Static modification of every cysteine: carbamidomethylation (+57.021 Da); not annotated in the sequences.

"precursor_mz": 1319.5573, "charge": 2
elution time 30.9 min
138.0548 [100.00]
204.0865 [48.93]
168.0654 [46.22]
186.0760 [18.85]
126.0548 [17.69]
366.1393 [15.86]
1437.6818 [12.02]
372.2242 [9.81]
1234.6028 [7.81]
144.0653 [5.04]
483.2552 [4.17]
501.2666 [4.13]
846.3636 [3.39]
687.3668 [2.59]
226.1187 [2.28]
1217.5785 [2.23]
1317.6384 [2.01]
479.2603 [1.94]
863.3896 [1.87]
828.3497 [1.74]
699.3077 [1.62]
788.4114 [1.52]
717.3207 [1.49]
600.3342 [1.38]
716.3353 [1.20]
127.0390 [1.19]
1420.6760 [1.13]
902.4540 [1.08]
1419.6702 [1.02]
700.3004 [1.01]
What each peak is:
372.2242  y(3)
501.2666  y(4)
600.3342  y(5)
687.3668  y(6)
788.4114  y(7)
902.4540  y(8)
863.3896  b(8)
483.2552  y(4)-H2O
716.3353  b(7)-H2O
717.3207  b(7)-NH3
846.3636  b(8)-NH3
138.0548  HexNAc fragment
144.0653  HexNAc fragment
168.0654  HexNAc-2H2O
186.0760  HexNAc-H2O
204.0865  HexNAc
366.1393  HexHexNAc
1234.6028  Y0
1437.6818  Y1
226.1187  internal-PQ
Peptide matches:
#1 FANNTSVEPQK with an N-glycan of about 1404 Da, composition not settled, probability 90%

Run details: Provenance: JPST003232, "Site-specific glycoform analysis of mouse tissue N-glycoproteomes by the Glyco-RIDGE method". The biological source of the sample is Mus musculus. Sample conditions: material: pancreas. The proteins underwent trypsin digestion. The measurements were made on LTQ Orbitrap Velos.